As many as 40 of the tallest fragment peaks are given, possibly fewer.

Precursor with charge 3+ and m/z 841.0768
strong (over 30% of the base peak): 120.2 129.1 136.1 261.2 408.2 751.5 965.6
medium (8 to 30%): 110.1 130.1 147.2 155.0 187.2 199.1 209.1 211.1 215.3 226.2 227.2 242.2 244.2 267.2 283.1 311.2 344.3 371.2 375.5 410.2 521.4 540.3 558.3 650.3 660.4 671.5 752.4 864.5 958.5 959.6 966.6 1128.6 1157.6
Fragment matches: [(120.2, "immonium F"), (129.1, "y1-18"), (136.1, "immonium Y"), (147.2, "y1"), (242.2, "b2"), (244.2, "y2-17"), (261.2, "y2"), (344.3, "b6(2+)"), (371.2, "b3"), (408.2, "y3"), (521.4, "y4"), (558.3, "b10(2+)"), (650.3, "y5"), (751.5, "y6"), (752.4, "y6 13C"), (864.5, "y7"), (958.5, "a9"), (965.6, "y8"), (966.6, "y8 13C"), (1128.6, "y9")]
Candidates, best first:
#1 LKETTNNGQEDYYTITELFNK, probability 0.99
Calculated monoisotopic mass: 2520.2020 Da
Precursor mass error: +2.6 ppm
Explained intensity: 65%
Cleavages seen: 13 of 20
From protein: Uncharacterized protein (SPN3US_0022, G5DEB5)
Protein positions: 121-141
Observed mass: 2520.209 Da
Residues whose order the peaks leave open: L1-K2, T4-N6, N7-E10, D11-Y12

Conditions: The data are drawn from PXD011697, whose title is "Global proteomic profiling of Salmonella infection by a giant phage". Sample: Salmonella phage SPN3US. The sample: material: cells; medium: M9CA medium with glucose. Proteins were digested with trypsin. Instrument = Orbitrap Fusion Lumos. The fragment scans are low resolution (about ±0.5 m/z).